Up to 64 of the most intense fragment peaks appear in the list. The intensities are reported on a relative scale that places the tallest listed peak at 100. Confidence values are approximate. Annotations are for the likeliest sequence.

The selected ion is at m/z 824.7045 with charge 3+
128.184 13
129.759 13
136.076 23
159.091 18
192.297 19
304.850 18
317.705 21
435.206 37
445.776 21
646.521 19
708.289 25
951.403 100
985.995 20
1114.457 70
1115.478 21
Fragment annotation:
951.403 → y8
1114.457 → y9
435.206 → y3
708.289 → y6
136.076 → Imm-Y
159.091 → Imm-W
Plausible peptides:
1) LVESPC[Carbamidomethyl]C[Carbamidomethyl]IVTAQYGWSAN[Deamidated]MER - 0.60
2) other - 0.40

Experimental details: Organisms in this study: Spodoptera frugiperda and Trichoplusia ni. Protein cleavage by trypsin. These are deconvoluted peaks, so an ion of higher charge, the precursor included, can appear at its 1+ m/z.